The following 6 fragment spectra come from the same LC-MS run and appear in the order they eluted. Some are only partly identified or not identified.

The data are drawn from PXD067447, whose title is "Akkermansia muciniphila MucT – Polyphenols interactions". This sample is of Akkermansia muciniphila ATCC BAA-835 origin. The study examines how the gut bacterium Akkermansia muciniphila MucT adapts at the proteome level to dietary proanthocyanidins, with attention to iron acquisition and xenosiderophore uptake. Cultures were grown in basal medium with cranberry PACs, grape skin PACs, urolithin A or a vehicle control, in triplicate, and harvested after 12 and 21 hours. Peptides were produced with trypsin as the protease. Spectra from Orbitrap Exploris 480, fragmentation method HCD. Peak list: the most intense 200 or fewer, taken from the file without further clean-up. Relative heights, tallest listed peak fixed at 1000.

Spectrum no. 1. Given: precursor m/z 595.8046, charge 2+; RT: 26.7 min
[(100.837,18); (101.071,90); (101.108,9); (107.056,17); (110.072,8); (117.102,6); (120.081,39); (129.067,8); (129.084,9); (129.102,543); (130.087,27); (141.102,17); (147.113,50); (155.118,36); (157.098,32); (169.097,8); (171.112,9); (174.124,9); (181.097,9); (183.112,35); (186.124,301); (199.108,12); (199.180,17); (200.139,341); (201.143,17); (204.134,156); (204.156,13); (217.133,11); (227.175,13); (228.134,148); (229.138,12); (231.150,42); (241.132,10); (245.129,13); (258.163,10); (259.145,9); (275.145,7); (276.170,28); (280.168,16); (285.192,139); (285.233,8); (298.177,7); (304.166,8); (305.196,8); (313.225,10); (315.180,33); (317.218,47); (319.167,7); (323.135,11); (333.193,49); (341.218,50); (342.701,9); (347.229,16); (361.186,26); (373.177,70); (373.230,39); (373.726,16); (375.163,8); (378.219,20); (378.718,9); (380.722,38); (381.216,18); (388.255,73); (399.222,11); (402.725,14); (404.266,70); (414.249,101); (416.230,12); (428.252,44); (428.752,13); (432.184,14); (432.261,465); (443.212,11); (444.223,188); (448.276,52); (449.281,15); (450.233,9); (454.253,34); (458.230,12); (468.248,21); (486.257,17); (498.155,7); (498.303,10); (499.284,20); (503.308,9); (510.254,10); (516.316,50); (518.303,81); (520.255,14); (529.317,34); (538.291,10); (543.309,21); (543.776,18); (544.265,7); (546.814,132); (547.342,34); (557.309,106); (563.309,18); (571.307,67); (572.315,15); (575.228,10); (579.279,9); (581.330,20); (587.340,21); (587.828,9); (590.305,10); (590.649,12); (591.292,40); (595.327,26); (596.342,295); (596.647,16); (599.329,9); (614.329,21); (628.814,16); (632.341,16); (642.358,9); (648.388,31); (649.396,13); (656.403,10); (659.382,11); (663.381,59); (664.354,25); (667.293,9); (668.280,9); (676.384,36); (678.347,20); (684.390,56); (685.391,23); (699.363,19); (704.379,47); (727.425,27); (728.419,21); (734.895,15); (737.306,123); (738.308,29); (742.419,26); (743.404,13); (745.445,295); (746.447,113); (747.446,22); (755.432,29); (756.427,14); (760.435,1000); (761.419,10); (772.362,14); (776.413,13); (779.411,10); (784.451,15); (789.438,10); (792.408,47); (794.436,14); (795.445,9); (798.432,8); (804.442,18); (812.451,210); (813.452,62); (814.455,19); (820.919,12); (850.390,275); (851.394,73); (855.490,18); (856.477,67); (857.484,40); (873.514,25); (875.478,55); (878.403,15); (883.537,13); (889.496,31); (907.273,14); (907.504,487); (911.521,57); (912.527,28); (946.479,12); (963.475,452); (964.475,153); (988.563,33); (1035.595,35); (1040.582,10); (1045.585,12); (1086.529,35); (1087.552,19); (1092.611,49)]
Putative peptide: unassigned
Several fragments fit a peptide of similar m/z: VGKFPFQAIGK (2+), giving y1 147.113, b2 157.098, y2 204.134, b3 285.192, y3 317.218, y4 388.255, b4 432.261, y5 516.316, b5 529.317, y6 663.381, b6 676.384, y7 760.435, b7 804.442, b8 875.478, y8 907.504, b9 988.563, y9 1035.595, b10 1045.585

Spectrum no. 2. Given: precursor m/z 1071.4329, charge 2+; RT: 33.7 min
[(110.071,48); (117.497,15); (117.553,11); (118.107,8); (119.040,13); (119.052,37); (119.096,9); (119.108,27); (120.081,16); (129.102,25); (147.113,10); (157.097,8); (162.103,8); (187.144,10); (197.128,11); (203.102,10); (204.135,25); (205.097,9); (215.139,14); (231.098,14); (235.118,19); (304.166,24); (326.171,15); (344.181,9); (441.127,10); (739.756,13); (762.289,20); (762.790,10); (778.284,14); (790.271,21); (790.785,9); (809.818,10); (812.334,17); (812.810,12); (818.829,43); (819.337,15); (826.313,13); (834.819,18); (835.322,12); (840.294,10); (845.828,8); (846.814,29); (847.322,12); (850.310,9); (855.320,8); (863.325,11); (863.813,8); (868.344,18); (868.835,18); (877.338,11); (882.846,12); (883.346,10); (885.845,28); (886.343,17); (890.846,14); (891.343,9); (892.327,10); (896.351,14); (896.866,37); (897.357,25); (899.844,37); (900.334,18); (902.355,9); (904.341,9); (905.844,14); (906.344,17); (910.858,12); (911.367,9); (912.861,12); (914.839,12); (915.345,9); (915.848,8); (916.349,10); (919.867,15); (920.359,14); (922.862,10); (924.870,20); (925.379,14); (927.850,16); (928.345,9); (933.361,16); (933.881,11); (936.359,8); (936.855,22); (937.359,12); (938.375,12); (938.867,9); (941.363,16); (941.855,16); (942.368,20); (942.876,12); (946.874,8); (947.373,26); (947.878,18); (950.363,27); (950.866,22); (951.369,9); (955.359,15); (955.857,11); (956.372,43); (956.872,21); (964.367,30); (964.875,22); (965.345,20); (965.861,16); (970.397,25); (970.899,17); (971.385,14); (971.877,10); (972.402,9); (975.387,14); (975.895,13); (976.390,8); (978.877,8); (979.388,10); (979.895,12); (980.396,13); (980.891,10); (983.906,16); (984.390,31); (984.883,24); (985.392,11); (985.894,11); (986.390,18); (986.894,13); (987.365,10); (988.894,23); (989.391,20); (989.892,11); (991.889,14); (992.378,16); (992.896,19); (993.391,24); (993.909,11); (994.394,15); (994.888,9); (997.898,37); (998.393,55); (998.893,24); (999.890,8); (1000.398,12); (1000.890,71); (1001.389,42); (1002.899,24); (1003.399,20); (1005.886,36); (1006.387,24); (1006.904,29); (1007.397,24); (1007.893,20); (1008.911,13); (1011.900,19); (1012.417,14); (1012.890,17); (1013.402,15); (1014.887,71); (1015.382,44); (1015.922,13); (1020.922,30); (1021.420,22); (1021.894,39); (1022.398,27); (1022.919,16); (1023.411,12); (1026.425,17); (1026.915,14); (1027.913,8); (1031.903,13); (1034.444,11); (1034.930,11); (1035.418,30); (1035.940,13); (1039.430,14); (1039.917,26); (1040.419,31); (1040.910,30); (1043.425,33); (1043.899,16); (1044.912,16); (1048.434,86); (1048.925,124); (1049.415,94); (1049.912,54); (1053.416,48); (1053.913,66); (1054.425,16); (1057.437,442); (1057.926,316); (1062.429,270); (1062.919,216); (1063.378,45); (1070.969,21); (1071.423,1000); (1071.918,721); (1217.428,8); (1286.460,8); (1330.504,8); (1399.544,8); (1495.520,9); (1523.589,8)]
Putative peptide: none found

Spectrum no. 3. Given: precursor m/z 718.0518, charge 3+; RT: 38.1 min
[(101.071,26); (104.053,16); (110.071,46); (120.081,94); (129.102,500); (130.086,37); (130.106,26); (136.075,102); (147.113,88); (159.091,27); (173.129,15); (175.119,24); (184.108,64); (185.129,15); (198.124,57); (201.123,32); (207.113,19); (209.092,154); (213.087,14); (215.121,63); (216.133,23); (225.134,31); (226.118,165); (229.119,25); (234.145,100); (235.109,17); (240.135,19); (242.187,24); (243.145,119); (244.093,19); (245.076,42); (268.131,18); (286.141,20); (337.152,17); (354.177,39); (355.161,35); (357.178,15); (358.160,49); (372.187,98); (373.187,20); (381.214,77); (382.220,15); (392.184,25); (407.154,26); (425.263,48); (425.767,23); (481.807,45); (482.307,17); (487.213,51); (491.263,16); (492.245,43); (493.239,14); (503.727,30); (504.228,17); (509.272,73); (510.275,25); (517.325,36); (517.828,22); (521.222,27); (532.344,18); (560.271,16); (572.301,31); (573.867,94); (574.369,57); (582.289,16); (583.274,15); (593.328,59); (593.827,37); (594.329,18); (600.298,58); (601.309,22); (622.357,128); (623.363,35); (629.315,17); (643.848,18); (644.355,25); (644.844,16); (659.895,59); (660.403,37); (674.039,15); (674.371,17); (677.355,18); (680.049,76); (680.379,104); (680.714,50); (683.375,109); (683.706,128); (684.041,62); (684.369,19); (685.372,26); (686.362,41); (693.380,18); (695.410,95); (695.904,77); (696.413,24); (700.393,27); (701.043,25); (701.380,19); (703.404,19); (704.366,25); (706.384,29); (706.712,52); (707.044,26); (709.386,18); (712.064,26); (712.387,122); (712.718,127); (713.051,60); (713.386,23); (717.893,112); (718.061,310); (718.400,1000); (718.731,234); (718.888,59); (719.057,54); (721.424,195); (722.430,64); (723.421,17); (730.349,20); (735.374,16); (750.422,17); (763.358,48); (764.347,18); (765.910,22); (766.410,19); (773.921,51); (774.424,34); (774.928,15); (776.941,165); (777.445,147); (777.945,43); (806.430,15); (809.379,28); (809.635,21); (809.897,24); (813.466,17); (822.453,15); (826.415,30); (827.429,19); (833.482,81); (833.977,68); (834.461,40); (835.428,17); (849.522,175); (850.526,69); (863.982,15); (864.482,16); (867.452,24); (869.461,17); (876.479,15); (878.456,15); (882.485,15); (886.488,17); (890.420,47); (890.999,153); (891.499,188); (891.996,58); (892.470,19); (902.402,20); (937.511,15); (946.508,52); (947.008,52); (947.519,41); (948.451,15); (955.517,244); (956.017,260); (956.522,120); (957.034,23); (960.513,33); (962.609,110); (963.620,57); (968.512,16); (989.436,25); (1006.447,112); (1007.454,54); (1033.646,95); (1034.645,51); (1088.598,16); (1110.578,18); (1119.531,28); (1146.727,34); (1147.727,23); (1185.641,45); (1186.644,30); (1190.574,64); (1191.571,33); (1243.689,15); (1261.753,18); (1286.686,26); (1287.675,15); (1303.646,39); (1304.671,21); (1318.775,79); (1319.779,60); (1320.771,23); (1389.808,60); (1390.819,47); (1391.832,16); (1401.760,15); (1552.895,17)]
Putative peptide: unknown

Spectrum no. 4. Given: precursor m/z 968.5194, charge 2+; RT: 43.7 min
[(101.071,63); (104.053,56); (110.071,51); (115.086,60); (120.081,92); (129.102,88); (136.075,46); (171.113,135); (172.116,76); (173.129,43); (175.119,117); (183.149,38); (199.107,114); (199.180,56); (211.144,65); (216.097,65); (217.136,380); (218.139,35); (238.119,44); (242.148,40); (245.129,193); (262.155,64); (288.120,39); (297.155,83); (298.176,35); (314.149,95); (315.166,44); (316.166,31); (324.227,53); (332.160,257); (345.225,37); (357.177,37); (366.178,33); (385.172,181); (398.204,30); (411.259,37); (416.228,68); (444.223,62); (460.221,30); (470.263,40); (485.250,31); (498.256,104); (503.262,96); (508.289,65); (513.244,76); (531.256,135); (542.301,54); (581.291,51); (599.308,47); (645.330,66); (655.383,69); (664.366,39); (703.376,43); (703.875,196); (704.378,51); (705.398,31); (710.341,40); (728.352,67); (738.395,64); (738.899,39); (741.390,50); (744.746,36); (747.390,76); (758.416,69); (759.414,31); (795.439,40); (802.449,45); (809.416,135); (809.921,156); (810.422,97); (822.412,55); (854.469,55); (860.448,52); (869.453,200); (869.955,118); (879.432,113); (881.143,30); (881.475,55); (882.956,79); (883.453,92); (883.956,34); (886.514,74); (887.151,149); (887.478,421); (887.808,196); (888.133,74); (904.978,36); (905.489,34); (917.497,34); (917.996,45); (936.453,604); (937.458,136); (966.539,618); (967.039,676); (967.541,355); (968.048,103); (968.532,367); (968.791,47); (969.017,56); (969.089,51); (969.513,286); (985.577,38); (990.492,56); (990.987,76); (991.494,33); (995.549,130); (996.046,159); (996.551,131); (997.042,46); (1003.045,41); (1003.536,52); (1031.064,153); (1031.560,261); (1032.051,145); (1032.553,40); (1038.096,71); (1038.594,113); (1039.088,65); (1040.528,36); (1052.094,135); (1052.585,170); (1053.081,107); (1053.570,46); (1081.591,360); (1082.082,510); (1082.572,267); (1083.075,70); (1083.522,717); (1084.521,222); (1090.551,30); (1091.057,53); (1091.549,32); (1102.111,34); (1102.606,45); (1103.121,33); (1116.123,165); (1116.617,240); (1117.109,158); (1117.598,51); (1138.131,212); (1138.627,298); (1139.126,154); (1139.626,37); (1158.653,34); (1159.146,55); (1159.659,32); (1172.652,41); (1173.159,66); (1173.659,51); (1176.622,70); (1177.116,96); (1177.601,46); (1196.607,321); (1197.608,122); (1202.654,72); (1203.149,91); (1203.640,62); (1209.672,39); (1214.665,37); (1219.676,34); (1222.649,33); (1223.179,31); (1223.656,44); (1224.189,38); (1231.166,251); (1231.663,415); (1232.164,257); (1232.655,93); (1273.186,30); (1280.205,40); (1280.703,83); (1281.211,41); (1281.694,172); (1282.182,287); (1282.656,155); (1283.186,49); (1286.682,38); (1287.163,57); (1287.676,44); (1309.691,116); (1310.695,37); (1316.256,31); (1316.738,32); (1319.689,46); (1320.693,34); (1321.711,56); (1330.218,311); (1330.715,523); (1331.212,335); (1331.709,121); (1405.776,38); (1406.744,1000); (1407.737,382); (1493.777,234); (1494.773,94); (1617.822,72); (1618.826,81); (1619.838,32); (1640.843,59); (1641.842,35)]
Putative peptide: no reliable match

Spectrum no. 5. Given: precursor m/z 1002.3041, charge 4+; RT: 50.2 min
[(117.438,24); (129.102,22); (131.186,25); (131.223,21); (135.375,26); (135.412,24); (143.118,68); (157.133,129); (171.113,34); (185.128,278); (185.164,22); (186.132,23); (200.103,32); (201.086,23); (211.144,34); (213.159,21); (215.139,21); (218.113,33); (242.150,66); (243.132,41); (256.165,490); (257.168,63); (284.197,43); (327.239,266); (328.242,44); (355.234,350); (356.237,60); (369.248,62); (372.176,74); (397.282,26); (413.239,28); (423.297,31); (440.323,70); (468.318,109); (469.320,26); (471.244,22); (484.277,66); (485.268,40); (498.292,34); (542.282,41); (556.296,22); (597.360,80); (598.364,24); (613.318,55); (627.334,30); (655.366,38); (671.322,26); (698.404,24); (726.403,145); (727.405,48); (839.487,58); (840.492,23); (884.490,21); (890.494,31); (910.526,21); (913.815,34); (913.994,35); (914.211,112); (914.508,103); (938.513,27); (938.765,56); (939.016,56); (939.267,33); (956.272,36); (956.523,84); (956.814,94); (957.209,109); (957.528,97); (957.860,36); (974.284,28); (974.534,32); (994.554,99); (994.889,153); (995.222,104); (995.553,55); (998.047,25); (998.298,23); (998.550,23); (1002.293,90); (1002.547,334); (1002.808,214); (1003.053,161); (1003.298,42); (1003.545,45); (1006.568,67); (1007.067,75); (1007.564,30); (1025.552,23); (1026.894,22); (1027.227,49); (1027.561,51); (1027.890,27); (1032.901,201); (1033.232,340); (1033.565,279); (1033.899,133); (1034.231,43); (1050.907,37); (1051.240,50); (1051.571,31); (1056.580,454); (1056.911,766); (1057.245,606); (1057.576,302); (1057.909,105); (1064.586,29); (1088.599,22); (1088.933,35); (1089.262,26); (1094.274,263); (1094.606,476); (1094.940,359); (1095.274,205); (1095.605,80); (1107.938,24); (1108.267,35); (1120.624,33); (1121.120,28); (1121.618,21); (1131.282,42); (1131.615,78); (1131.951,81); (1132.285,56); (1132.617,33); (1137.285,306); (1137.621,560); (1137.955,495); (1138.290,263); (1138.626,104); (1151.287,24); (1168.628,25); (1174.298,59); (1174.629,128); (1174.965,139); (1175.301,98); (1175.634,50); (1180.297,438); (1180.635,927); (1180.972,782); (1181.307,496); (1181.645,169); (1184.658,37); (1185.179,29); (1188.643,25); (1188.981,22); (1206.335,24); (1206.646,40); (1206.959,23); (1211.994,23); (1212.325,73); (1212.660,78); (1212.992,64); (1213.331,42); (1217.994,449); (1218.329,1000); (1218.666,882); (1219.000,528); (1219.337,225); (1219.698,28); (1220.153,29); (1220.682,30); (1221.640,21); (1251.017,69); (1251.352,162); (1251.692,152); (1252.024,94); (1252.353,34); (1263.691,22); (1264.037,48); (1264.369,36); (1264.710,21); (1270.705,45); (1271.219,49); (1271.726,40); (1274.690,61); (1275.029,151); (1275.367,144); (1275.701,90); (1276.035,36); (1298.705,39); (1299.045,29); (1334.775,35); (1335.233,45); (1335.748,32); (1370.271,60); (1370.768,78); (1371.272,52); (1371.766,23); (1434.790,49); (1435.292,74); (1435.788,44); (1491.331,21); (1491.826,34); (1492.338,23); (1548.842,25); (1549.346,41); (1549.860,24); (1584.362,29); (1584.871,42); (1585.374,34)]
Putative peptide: unassigned

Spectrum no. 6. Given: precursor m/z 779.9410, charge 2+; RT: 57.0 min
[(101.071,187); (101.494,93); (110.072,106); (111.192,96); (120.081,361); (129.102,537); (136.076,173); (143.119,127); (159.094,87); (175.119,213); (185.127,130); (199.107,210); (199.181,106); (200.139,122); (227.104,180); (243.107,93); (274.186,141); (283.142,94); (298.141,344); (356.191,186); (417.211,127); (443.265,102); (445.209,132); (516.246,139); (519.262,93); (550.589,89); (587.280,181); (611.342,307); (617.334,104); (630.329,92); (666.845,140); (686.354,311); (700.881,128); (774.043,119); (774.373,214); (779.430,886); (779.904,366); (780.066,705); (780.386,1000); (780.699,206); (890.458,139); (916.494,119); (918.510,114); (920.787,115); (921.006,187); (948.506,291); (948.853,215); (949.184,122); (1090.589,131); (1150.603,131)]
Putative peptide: unassigned